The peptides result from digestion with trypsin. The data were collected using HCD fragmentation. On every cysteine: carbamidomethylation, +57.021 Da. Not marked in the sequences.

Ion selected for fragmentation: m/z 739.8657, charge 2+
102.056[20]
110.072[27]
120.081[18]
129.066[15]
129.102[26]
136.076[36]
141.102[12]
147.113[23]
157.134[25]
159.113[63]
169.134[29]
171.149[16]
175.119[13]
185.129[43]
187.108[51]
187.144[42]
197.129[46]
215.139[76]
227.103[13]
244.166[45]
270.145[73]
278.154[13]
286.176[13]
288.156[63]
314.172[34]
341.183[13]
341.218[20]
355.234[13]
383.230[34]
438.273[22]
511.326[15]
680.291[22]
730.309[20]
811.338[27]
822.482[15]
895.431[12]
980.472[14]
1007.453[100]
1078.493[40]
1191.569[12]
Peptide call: SVTIAPVMTADDMK
Probability correct: 0.99
Modifications: none
Calculated mass: 1477.7157 Da
Error: +0.8 ppm
Explained intensity: 68%
Bonds covered: 8 of 13
Measured neutral mass: 1477.717 Da
Peak annotations: y1-H2O (129.102); y1 (147.113); internal IA-CO (157.134); a2 (159.113); internal PV-CO (169.134); internal IA (185.129); b2 (187.108); internal TI-CO (187.144); internal PV (197.129); internal TI (215.139); b3-H2O (270.145); y2 (278.154); internal TIA (286.176); b3 (288.156); b4-H2O (383.230); y6 (680.291); y7 (811.338); y9 (1007.453); y10 (1078.493); y11 (1191.569)